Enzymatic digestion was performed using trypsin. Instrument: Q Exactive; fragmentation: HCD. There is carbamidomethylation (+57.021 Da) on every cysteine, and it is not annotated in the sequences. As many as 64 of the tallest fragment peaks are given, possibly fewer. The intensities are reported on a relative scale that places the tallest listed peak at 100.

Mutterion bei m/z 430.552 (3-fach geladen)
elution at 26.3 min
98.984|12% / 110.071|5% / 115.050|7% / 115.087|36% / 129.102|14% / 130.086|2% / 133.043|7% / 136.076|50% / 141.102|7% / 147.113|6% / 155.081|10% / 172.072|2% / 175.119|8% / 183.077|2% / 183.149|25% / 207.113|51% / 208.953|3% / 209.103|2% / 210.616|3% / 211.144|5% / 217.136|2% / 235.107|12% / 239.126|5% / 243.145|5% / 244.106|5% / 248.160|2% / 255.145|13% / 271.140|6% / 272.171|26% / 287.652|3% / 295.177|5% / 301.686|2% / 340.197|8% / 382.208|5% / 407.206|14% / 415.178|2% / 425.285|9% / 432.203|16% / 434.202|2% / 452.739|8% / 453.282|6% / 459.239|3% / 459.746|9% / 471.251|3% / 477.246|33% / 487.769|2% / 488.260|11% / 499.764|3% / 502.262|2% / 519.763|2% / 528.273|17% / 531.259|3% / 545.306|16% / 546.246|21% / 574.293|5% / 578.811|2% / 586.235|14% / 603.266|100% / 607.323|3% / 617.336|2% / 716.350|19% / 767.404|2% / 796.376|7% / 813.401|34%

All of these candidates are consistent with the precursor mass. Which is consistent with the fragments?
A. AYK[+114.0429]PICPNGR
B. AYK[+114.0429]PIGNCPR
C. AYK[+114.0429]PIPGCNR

Option B. A count of matched b and y ions gives 11 for A, 14 for B and 11 for C.

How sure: confident, 99%
Interpreted peaks: 603.266 y5, 207.113 a2, 136.076 immonium Y, 813.401 y7, 477.246 b3, 272.171 y2, 183.149 int. PI-CO, 546.246 y4, 716.350 y6, 528.273 y8^2, 432.203 y3, 407.206 y7^2, 586.235 y5-NH3, 255.145 y2-NH3, 235.107 b2, 175.119 y1, 340.197 int. K[+114.0429]P, 133.043 immonium C(cam), 796.376 y7-NH3, 453.282 int. K[+114.0429]PI, 239.126 b3^2, 211.144 int. PI, 574.293 b4, 382.208 int. PIGN, 459.239 b3-H2O, 287.652 b4^2, 519.763 y8-NH3^2, 415.178 y3-NH3, 172.072 int. GN